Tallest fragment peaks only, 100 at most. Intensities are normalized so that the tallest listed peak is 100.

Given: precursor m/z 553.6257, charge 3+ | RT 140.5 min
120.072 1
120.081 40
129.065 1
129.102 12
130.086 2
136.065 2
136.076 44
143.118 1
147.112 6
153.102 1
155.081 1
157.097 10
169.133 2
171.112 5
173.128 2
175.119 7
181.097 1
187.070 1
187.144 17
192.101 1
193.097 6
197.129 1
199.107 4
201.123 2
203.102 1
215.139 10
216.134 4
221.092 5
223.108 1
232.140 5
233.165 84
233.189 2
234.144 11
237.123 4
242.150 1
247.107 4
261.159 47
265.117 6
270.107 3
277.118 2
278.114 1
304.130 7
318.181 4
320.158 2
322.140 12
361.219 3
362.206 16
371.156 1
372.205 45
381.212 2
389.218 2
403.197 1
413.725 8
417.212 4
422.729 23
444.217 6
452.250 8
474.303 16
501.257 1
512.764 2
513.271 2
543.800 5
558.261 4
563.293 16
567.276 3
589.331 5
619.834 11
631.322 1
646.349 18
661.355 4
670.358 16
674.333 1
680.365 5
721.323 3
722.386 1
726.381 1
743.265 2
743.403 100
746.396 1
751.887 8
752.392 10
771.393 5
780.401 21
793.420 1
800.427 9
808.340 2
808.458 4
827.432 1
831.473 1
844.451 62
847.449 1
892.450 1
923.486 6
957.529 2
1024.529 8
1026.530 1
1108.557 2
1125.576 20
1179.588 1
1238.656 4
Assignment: VGYTITTDKLDAFSK [confident, 99%]
PTMs: none | Formula: C75H119N17O25 | Calculated monoisotopic mass: 1657.8563 Da | Mass error: -0.6 ppm | Share of listed intensity explained: 35% | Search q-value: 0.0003 | Precursor neutral mass: 1657.855 Da | Order not shown by the fragments: none
Interpreted peaks: 147.112 [y1], 234.144 [y2], 381.212 [y3], 452.250 [y4], 567.276 [y5], 680.365 [y6], 808.458 [y7], 923.486 [y8], 1024.529 [y9], 512.764 [y9(2+)], 1125.576 [y10], 563.293 [y10(2+)], 1238.656 [y11], 619.834 [y11(2+)], 670.358 [y12(2+)], 751.887 [y13(2+)], 780.401 [y14(2+)], 157.097 [b2], 320.158 [b3], 130.086 [y1-NH3], 216.134 [y2-H2O], 1108.557 [y10-NH3], 661.355 [y12-H2O(2+)], 771.393 [y14-H2O(2+)], 403.197 [b4-H2O], 631.322 [b12-NH3(2+)], 129.102 [a2], 304.130 [internal GYT-H2O], 322.140 [internal GYT], 120.081 [imm. F], 136.076 [imm. Y], 513.271 [y9(2+) 13C], 752.392 [y13(2+) 13C]

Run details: The proteins underwent trypsin digestion. Run on Q Exactive, fragmented with HCD.